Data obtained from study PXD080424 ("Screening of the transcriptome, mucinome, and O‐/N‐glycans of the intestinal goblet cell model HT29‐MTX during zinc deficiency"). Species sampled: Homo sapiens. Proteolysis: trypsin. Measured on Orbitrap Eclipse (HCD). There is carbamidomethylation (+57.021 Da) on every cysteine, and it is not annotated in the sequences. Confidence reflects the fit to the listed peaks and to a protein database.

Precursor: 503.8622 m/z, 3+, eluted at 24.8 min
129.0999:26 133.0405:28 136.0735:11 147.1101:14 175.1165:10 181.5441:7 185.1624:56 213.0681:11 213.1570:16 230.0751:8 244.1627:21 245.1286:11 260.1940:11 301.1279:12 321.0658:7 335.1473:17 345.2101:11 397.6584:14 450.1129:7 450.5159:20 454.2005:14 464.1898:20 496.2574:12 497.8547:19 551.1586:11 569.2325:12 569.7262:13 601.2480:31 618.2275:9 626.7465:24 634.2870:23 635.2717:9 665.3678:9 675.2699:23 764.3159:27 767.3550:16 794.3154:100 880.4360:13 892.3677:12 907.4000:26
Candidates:
1. CPN(deam)NMQYHECR, favoured
2. CPNN(deam)MQYHECR, outside chance
Species: Homo sapiens
Matched peaks (top candidate):
- 175.1165: y1
- 335.1473: y2
- 464.1898: y3
- 601.2480: y4
- 301.1279: y4++
- 764.3159: y5
- 892.3677: y6
- 569.2325: y8++
- 626.7465: y9++
- 675.2699: y10++
- 450.5159: y10+++
- 618.2275: y9-NH3++
- 133.0405: a1
- 497.8547: precursor-H2O+++
- 136.0735: immonium Y